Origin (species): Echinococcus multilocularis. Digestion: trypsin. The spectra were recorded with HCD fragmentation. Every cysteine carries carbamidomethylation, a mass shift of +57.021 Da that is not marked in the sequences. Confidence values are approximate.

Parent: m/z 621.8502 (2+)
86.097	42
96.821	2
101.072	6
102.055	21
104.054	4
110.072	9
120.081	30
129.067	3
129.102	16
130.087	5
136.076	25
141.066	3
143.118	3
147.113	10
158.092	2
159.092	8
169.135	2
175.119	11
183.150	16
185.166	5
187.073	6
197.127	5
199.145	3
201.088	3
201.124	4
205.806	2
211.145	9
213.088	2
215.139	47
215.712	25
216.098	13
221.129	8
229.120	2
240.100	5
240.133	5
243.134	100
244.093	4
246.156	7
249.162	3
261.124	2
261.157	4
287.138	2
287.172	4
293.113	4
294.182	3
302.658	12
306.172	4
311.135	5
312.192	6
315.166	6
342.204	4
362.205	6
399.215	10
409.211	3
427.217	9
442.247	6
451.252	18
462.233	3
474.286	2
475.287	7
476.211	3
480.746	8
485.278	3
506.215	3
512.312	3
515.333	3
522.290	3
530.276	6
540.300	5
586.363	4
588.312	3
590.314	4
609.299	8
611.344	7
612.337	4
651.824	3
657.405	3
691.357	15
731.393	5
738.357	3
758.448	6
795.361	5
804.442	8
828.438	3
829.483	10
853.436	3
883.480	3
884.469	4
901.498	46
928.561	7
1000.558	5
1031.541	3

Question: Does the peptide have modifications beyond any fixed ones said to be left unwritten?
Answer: No reportable modification.

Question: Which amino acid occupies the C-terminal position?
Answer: Lysine, symbol K.

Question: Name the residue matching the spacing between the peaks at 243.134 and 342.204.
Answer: Peak-to-peak difference 99.070; matches valine (V), residue mass 99.068.

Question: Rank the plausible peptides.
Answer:
#1 LEVPLTDLTNK (high)

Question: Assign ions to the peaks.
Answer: {"86.097": "immonium L/I", "102.055": "immonium E", "129.102": "y(1)-H2O", "130.087": "y(1)-NH3", "147.113": "y(1)", "169.135": "internal VP-CO", "183.150": "internal PL-CO", "197.127": "internal VP", "201.124": "internal EV-CO", "211.145": "internal PL", "215.139": "a(2)", "216.098": "internal TN", "229.120": "internal EV", "243.134": "b(2)", "261.157": "y(2)", "294.182": "internal PLT-H2O", "312.192": "internal PLT", "342.204": "b(3)", "362.205": "y(3)", "427.217": "internal PLTD", "442.247": "y(8)-H2O²⁺", "451.252": "y(8)²⁺", "475.287": "y(4)", "540.300": "internal PLTDL", "590.314": "y(5)", "691.357": "y(6)", "804.442": "y(7)", "883.480": "y(8)-H2O", "884.469": "y(8)-NH3", "901.498": "y(8)", "1000.558": "y(9)"}

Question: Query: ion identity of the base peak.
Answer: The ion b(2) gives the peak at m/z 243.134; it corresponds to the first 2 residues (LE), charge 1+.

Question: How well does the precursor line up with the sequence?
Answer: Error -0.7 ppm vs. calculated m/z 621.8506.

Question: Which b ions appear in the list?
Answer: b2 and b3.

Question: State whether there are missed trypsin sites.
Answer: Missed sites: 0.